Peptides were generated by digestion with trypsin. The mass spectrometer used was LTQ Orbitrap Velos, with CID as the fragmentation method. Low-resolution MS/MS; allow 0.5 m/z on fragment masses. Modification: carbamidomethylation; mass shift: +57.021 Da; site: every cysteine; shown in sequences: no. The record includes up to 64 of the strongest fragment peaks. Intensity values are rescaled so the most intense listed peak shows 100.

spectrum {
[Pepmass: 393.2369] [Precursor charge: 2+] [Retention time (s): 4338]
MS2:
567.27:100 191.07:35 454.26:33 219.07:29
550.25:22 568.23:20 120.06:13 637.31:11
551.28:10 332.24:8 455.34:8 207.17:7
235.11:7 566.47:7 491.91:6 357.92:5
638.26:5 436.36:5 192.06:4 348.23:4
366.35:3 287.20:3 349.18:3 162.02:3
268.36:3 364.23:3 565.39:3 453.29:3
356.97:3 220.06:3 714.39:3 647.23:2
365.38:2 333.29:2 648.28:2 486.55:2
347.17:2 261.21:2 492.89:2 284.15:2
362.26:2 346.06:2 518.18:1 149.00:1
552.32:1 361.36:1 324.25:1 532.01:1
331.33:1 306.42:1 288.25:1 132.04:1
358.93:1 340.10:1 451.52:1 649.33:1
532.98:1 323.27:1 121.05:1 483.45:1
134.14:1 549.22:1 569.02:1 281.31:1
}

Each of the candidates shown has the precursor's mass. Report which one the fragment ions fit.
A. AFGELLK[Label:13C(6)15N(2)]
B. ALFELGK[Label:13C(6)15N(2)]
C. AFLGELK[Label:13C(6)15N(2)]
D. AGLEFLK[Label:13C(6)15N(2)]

C (AFLGELK[Label:13C(6)15N(2)]).

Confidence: very likely
Ion assignments:
* 268.36 = y2+
* 454.26 = y4+
* 567.27 = y5+
* 714.39 = y6+
* 219.07 = b2+
* 332.24 = b3+
* 436.36 = y4-H2O+
* 550.25 = y5-NH3+
* 191.07 = a2+
* 120.06 = immonium F
* 455.34 = y4+ isotope
* 551.28 = y5-NH3+ isotope
* 568.23 = y5+ isotope